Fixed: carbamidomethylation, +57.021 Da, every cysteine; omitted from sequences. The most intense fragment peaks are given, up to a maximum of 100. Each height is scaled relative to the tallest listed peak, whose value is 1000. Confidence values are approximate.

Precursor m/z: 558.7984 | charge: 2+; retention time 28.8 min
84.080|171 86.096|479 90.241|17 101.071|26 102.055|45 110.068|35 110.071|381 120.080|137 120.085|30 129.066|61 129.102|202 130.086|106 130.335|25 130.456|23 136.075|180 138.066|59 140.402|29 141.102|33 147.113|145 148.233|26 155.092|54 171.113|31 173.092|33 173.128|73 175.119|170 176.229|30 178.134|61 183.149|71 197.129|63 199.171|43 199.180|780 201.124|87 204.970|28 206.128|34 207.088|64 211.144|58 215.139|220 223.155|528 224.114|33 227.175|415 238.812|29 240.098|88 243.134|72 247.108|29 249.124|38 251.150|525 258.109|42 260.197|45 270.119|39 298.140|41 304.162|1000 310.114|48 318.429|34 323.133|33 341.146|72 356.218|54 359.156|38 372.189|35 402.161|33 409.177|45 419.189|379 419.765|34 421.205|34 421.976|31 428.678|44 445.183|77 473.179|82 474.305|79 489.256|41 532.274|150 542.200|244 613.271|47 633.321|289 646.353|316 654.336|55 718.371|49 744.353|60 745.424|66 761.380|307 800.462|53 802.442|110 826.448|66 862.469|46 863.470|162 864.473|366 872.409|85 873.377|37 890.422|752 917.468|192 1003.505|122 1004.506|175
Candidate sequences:
* LLEQTLDER [0.99]
Molecular formula: C47H81N13O18; Calculated monoisotopic mass: 1115.5823 Da; Precursor mass error: -0.0 ppm; Intensity explained: 48%; Observed mass: 1115.582 Da; Stretches of unproven order: none
Fragment ions: 86.096 -> imm(L/I) | 101.071 -> imm(Q) | 102.055 -> imm(E) | 175.119 -> y1 | 197.129 -> internal TL-H2O | 199.180 -> a2 | 215.139 -> internal TL | 227.175 -> b2 | 240.098 -> internal EQ-H2O | 243.134 -> internal LE | 258.109 -> internal EQ | 304.162 -> y2 | 341.146 -> internal EQT-H2O | 356.218 -> b3 | 359.156 -> internal EQT | 372.189 -> y6-H2O++ | 402.161 -> y3-NH3 | 419.189 -> y3 | 532.274 -> y4 | 633.321 -> y5 | 744.353 -> y6-NH3 | 761.380 -> y6 | 872.409 -> y7-H2O | 890.422 -> y7 | 1003.505 -> y8

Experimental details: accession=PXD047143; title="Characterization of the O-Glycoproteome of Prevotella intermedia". Organism(s): Prevotella intermedia ATCC 25611 = DSM 20706. Sample details: strain: ATCC 25611. Proteins were cut into peptides with trypsin. MS instrument: Orbitrap Fusion Lumos.